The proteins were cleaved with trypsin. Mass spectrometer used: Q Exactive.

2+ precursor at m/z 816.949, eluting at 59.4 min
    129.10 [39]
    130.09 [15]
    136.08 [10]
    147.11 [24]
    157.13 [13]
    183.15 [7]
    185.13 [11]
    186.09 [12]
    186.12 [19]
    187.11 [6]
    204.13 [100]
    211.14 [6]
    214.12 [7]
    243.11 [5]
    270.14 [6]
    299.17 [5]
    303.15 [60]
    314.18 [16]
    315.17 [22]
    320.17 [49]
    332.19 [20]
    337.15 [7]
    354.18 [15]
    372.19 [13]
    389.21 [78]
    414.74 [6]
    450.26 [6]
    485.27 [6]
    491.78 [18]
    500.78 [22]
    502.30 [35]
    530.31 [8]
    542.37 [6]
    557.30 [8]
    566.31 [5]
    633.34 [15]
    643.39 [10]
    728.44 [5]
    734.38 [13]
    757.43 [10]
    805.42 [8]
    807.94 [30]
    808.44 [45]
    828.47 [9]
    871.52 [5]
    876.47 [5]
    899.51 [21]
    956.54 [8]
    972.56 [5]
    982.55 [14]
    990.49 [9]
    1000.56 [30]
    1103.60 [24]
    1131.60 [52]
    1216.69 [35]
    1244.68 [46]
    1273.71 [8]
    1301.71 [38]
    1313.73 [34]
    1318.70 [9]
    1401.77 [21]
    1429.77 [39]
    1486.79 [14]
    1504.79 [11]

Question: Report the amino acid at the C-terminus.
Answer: The residue is lysine (K).

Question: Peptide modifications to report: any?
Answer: No modification to report.

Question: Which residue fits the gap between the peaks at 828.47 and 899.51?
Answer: A residue mass of 71.04, that of alanine (A), matches the observed gap of 71.04.

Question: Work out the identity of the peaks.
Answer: 147.11 -> y_1 +K, 204.13 -> y_2 +G, 332.19 -> y_3 +Q, 389.21 -> y_4 +G, 502.30 -> y_5 +L, 633.34 -> y_6 +M, 734.38 -> y_7 +T, 805.42 -> y_8 +A, 876.47 -> y_9 +A, 990.49 -> y_10 +N, 1103.60 -> y_11 +L, 1313.73 -> y_13 +PI, 320.17 -> b_2 +YR, 530.31 -> b_4 +PI, 643.39 -> b_5 +L, 757.43 -> b_6 +N, 828.47 -> b_7 +A, 414.74 -> b_7++, 899.51 -> b_8 +A, 450.26 -> b_8++, 1000.56 -> b_9 +T, 500.78 -> b_9++, 1131.60 -> b_10 +M, 566.31 -> b_10++, 1244.68 -> b_11 +L, 1301.71 -> b_12 +G, 1429.77 -> b_13 +Q, 1486.79 -> b_14 +G, 129.10 -> y_1-H2O, 130.09 -> y_1-NH3, 186.12 -> y_2-H2O, 187.11 -> y_2-NH3, 314.18 -> y_3-H2O, 315.17 -> y_3-NH3, 372.19 -> y_4-NH3, 485.27 -> y_5-NH3, 303.15 -> b_2-NH3, 982.55 -> b_9-H2O, 491.78 -> b_9-H2O++, 557.30 -> b_10-H2O++, 871.52 -> a_8, 972.56 -> a_9, 1216.69 -> a_11, 1273.71 -> a_12, 1401.77 -> a_13, 807.94 -> precursor-H2O++, 808.44 -> precursor-NH3++, 183.15 -> int PI-CO, 186.09 -> int NA, 211.14 -> int PI, 243.11 -> int GQG, 299.17 -> int LNA, 136.08 -> Imm-Y

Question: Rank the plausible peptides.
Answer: YRPILNAATMLGQGK (confidence 0.99)

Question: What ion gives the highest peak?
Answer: The peak at m/z 204.13 is assigned to y_2, which represents the last 2 residues (GK), charge 1+.

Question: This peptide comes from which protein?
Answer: L-glutamate gamma-semialdehyde dehydrogenase (pruA, Q1CZZ5), residues 118 to 132.

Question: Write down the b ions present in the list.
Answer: b2, b4, b5, b6, b7, b8, b9, b10, b11, b12, b13 and b14.